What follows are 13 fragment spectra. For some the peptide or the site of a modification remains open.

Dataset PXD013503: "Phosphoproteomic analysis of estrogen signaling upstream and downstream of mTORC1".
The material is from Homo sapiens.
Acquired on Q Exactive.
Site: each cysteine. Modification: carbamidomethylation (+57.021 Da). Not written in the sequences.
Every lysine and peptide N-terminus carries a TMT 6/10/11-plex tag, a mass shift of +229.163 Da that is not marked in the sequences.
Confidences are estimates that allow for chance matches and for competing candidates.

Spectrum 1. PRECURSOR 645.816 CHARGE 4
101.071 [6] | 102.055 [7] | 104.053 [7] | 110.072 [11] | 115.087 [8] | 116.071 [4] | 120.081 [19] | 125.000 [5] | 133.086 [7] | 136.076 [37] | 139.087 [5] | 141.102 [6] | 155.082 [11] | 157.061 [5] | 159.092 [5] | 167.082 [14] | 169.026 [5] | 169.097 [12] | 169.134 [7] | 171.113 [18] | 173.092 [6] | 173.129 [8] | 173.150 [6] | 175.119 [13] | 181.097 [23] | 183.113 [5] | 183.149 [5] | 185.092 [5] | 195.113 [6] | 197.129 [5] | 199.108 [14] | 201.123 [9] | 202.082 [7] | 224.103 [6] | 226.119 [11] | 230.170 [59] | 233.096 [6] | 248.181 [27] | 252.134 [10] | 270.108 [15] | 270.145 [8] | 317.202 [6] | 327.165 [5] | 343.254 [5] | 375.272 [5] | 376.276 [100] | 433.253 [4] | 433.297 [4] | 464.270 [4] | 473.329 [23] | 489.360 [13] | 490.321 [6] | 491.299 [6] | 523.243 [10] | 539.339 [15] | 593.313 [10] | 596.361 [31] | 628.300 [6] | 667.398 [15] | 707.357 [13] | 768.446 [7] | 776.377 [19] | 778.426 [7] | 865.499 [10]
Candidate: not identified

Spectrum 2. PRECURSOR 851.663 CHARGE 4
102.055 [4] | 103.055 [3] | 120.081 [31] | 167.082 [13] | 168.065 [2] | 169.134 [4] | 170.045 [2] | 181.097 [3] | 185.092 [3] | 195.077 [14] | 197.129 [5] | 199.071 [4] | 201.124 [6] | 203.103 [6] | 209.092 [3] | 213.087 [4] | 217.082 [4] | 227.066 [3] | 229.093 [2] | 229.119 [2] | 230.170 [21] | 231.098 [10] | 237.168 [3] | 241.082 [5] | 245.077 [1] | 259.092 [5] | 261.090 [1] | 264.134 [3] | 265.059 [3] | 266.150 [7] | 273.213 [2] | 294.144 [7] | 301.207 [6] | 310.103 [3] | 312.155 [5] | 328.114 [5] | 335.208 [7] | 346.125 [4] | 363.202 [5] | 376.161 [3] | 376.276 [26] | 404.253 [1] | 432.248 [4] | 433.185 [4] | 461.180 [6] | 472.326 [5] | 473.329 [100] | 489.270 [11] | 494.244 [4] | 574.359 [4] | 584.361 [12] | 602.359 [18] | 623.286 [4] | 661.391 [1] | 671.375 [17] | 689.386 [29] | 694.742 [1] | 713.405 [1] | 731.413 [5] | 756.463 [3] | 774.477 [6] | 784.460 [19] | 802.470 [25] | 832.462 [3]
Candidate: unknown

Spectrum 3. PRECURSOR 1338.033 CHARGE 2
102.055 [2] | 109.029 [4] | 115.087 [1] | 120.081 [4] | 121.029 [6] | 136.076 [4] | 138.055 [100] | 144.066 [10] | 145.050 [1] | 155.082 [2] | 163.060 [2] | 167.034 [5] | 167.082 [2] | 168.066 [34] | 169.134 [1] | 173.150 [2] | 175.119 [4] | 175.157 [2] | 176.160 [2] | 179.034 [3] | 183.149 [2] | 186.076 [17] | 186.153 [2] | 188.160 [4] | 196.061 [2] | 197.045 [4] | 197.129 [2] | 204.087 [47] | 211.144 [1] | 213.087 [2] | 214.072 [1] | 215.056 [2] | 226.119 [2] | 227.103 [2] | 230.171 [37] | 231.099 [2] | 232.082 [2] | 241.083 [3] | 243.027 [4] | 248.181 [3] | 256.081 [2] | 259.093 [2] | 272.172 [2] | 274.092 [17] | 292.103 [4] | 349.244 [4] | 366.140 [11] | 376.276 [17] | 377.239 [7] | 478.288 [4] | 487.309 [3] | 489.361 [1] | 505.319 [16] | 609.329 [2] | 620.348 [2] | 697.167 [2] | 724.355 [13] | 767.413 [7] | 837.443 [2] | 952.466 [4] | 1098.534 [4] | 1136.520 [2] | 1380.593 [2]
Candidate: FTMDLDS(+79.97)DEDFS(+79.97)DFDEK as its M+1 isotope
P(correct): 99%
Calculated mass: 2673.0524 Da | Backbone bonds with an ion: 10 of 16
What each peak is: 102.06 [imm E] | 120.08 [imm F] | 230.17 [tag ion] | 349.24 [a1] | 376.28 [y1] | 377.24 [b1] | 478.29 [b2] | 487.31 [y2-18] | 505.32 [y2] | 609.33 [b3] | 620.35 [y3] | 724.36 [b4] | 767.41 [y4] | 837.44 [b5] | 952.47 [b6] | 1098.53 [y7-98] | 1136.52 [b8-98] | 1380.59 [b10-98]

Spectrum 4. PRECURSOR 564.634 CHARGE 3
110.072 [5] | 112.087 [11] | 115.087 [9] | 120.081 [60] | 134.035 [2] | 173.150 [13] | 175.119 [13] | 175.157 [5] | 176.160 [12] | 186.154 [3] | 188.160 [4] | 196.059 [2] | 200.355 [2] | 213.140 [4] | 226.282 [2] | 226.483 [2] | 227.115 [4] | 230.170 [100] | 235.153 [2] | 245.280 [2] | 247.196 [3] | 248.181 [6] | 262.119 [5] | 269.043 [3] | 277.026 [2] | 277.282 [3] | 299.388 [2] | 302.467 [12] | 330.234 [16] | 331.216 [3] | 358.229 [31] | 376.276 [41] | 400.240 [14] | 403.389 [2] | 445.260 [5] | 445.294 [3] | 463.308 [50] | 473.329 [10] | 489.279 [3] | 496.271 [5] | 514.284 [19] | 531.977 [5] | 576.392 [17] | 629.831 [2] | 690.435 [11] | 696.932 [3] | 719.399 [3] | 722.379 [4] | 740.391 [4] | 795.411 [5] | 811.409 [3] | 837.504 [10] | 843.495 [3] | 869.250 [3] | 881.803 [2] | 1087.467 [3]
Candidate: QSS(+79.97)SRFNLSK
P(correct): 70%
Other contenders: QSSS(+79.97)RFNLSK, probability 25%
What each peak is, taking the likeliest candidate: 112.09 [imm R-17] | 120.08 [imm F] | 230.17 [tag ion] | 262.12 [int. FN] | 330.23 [a1] | 358.23 [b1] | 376.28 [y1] | 445.26 [b2] | 445.29 [y2-18] | 463.31 [y2] | 514.28 [b3-98] | 531.98 [prec-98(3+)] | 576.39 [y3] | 690.44 [y4] | 837.50 [y5]

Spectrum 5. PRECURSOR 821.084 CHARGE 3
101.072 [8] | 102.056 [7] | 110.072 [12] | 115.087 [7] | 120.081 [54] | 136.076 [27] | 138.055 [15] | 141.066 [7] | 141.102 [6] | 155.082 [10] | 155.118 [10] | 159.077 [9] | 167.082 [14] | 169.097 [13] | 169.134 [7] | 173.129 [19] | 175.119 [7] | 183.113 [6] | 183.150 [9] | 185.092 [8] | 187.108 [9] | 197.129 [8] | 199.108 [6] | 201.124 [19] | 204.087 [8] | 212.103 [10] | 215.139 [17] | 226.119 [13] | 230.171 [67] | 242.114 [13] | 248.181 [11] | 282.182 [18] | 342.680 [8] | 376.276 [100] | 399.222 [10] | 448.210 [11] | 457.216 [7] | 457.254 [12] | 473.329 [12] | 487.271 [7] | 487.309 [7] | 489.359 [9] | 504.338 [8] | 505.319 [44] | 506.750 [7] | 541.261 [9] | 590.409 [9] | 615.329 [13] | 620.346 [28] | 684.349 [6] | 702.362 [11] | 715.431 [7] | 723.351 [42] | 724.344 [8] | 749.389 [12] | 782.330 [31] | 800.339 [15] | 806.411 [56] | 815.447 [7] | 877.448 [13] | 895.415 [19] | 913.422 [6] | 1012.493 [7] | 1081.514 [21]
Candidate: STS(+79.97)QSIVSLLTGTAGEDEK
P(correct): 65%
Other contenders: ST(+79.97)SQSIVSLLTGTAGEDEK, probability 25%; S(+79.97)TSQSIVSLLTGTAGEDEK, probability 5%
What each peak is, taking the likeliest candidate: 101.07 [imm Q] | 102.06 [imm E] | 230.17 [tag ion] | 376.28 [y1] | 487.27 [b3-98] | 487.31 [y2-18] | 505.32 [y2] | 615.33 [b4-98] | 620.35 [y3] | 702.36 [b5-98] | 749.39 [y4] | 782.33 [b5-18] | 800.34 [b5] | 806.41 [y5] | 815.45 [b6-98] | 877.45 [y6] | 895.42 [b6-18] | 913.42 [b6] | 1012.49 [b7] | 1081.51 [b8-18]

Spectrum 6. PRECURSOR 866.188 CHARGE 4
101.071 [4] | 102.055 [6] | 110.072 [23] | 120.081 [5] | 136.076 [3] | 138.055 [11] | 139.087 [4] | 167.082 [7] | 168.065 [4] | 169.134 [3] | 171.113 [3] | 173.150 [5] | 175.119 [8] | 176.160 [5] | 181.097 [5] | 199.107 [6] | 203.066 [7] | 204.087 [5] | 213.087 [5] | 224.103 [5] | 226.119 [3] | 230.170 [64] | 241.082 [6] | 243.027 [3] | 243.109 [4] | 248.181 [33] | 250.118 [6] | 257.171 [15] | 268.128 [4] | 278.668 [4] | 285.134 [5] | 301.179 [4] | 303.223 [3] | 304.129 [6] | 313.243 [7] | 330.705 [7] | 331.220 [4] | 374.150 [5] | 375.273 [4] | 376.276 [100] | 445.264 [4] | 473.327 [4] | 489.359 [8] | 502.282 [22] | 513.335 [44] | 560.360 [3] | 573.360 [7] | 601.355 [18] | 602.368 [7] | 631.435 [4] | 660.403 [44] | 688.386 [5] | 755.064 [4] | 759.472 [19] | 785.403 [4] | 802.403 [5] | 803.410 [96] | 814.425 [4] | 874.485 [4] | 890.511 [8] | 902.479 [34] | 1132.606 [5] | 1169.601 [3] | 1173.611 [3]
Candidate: no reliable match

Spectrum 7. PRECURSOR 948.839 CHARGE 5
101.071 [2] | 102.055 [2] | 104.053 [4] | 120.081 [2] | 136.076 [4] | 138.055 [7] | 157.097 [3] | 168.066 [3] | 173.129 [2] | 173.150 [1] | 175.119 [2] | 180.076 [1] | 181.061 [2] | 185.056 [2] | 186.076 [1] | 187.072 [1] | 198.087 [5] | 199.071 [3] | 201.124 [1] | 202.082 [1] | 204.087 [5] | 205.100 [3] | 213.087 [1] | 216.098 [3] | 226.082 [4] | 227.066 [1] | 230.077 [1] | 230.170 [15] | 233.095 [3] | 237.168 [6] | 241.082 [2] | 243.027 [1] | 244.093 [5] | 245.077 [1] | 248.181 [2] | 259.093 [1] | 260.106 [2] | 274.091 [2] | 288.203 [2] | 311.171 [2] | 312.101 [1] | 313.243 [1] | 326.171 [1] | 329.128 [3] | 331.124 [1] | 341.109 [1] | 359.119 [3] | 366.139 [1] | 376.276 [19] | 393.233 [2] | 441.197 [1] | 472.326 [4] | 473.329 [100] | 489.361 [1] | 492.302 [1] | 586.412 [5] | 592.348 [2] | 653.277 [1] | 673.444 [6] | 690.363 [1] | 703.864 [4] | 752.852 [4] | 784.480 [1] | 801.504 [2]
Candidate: no reliable match

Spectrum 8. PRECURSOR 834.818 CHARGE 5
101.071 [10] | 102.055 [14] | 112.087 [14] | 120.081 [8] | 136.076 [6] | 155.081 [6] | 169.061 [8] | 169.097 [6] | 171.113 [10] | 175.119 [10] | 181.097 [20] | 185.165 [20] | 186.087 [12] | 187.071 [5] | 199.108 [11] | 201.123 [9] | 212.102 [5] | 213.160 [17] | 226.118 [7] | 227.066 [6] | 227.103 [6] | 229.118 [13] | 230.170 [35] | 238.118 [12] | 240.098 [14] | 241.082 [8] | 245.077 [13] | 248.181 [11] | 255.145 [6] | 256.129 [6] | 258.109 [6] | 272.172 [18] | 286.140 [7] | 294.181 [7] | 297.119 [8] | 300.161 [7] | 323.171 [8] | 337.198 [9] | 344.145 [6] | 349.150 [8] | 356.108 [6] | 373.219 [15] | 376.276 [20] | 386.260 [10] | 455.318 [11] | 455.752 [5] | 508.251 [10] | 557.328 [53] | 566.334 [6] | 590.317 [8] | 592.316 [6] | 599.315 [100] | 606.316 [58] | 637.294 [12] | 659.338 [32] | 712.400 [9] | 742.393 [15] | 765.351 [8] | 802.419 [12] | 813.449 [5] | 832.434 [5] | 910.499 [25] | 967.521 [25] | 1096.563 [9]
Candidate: unidentified

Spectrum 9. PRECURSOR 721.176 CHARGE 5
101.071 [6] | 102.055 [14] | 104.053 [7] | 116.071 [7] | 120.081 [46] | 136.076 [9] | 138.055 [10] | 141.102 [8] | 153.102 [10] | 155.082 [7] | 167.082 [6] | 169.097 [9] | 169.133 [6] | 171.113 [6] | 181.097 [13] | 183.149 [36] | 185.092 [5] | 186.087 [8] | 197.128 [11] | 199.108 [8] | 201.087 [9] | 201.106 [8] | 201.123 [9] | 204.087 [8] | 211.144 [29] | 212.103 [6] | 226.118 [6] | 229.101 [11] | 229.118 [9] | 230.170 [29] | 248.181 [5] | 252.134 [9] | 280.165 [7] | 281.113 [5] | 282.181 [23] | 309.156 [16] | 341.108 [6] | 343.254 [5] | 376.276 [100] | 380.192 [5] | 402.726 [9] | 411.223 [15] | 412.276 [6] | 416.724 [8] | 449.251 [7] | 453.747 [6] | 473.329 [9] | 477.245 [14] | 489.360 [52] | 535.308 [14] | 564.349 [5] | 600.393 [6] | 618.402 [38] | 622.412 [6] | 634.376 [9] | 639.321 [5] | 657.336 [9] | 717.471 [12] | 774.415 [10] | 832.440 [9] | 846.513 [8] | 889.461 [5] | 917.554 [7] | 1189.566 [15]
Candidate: unassigned

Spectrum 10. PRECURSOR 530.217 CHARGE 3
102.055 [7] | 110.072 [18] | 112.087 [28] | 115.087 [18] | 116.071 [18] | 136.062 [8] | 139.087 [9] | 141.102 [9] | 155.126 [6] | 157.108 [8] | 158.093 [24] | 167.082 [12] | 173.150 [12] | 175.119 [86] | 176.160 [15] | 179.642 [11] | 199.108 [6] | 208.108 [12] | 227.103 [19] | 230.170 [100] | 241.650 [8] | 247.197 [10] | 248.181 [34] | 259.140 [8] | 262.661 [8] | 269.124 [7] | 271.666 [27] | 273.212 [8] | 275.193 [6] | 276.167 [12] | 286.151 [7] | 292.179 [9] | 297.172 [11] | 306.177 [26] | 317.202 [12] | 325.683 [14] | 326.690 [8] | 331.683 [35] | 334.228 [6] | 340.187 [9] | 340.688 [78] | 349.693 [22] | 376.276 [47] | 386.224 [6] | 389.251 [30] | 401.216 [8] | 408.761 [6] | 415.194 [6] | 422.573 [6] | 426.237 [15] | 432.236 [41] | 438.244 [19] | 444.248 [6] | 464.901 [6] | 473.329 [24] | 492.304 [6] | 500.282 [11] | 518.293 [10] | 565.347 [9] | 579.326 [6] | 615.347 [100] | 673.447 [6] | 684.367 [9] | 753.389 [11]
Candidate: SS(+79.97)RS(+79.97)S(+79.97)PELTR
P(correct): 85%
Other contenders: S(+79.97)SRS(+79.97)S(+79.97)PELTR, probability 15%
Calculated mass: 1587.6299 Da | Backbone bonds with an ion: 6 of 9
What each peak is, taking the likeliest candidate: 102.06 [imm E] | 112.09 [imm R-17] | 157.11 [y1-18] | 158.09 [y1-17] | 175.12 [y1] | 230.17 [tag ion] | 259.14 [y2-17] | 271.67 [b3-98(2+)] | 276.17 [y2] | 317.20 [b1] | 340.19 [int. PEL] | 386.22 [b2-98] | 389.25 [y3] | 500.28 [y4-18] | 518.29 [y4] | 615.35 [y5] | 684.37 [y6-98]

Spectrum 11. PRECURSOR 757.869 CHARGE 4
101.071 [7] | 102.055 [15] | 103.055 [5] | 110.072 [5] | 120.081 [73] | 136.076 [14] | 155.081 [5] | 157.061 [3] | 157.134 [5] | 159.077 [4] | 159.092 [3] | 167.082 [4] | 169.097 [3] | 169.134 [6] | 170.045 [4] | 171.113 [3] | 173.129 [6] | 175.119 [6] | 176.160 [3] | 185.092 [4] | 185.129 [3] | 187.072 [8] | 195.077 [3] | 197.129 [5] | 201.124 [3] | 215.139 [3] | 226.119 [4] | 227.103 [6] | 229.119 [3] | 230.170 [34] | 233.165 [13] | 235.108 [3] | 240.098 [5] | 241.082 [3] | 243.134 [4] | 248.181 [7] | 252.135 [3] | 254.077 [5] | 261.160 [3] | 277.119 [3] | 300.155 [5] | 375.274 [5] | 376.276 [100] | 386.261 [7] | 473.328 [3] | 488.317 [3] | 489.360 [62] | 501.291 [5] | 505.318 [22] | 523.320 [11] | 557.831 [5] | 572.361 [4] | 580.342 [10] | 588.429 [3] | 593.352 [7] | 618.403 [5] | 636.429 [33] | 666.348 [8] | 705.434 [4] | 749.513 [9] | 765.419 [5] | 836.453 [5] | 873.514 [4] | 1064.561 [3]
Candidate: GVHGPPVQLAVDDS(+79.97)S(+79.97)DEGELFLK as its M+1 isotope
P(correct): 99%
Calculated mass: 3026.4445 Da | Backbone bonds with an ion: 11 of 22
What each peak is: 101.07 [imm Q] | 102.06 [imm E] | 110.07 [imm H] | 120.08 [imm F] | 155.08 [int. GP] | 157.13 [int. LA-28] | 159.08 [int. EG-28] | 169.13 [int. PV-28] | 171.11 [int. AV] | 185.13 [int. LA] | 187.07 [int. EG] | 197.13 [int. PV] | 215.14 [int. EL-28] | 230.17 [tag ion] | 233.17 [int. LF-28] | 243.13 [int. EL] | 252.14 [int. GPP] | 261.16 [int. LF] | 300.16 [int. GEL] | 376.28 [y1] | 386.26 [b2] | 489.36 [y2] | 501.29 [b8(2+)] | 523.32 [b3] | 557.83 [b9(2+)] | 580.34 [b4] | 593.35 [b10(2+)] | 636.43 [y3] | 749.51 [y4] | 873.51 [b7]

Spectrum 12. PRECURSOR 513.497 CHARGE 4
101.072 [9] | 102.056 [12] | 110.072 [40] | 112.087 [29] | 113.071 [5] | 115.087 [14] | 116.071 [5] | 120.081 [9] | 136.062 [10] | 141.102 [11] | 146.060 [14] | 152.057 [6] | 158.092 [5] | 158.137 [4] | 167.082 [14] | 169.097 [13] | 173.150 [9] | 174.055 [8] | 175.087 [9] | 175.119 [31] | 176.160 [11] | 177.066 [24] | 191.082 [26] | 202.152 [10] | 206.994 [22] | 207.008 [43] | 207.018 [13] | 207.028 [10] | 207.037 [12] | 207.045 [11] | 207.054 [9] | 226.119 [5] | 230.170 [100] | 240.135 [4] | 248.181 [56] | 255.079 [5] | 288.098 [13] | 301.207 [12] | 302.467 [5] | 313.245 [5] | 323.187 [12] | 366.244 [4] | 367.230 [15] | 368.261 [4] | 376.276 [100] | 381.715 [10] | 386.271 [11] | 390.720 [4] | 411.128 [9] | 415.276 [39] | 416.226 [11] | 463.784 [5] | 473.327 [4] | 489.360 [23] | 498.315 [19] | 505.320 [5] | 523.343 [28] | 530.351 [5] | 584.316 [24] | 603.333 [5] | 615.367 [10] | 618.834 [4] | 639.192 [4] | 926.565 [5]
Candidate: HRS(+79.97)TS(+79.97)PS(+79.97)PSRLK
P(correct): 55%
Other contenders: HRST(+79.97)S(+79.97)PS(+79.97)PSRLK, probability 20%; HRS(+79.97)T(+79.97)SPS(+79.97)PSRLK, probability 5%
What each peak is, taking the likeliest candidate: 110.07 [imm H] | 112.09 [imm R-17] | 230.17 [tag ion] | 367.23 [b1] | 376.28 [y1] | 415.28 [y5(2+)] | 489.36 [y2] | 498.32 [y7-98(2+)] | 505.32 [b2-18]

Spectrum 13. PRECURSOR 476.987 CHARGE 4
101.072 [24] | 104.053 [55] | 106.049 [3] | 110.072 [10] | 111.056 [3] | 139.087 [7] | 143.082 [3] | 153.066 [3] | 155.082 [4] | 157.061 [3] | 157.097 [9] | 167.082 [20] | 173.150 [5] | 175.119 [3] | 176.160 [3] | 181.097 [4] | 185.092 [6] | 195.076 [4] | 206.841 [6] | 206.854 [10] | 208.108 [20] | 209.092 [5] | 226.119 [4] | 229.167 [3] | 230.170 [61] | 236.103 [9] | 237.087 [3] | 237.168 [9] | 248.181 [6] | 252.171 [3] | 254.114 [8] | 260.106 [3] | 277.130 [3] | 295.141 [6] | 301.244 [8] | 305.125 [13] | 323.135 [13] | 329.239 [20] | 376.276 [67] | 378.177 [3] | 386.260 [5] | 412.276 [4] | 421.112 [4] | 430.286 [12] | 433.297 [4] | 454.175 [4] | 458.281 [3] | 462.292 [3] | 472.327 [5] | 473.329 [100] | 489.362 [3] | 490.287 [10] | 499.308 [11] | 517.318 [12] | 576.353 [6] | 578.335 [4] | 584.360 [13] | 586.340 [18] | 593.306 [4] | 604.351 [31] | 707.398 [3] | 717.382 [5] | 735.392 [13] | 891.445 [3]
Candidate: VTSSMSS(+79.97)PSMQPK
P(correct): 75%
Other contenders: VTSSMSSPS(+79.97)MQPK, probability 10%; VTSSMS(+79.97)SPSMQPK, probability 10%
What each peak is, taking the likeliest candidate: 101.07 [imm Q] | 104.05 [imm M] | 157.10 [int. PS-28] | 167.08 [int. PS-18] | 185.09 [int. PS] | 226.12 [int. QP] | 230.17 [tag ion] | 237.17 [y2(2+)] | 260.11 [int. MQ] | 301.24 [a1] | 329.24 [b1] | 376.28 [y1] | 412.28 [b2-18] | 430.29 [b2] | 473.33 [y2] | 499.31 [b3-18] | 517.32 [b3] | 576.35 [a4] | 584.36 [y3-17] | 586.34 [b4-18] | 604.35 [b4] | 707.40 [a5] | 717.38 [b5-18] | 735.39 [b5] | 891.45 [b7-98]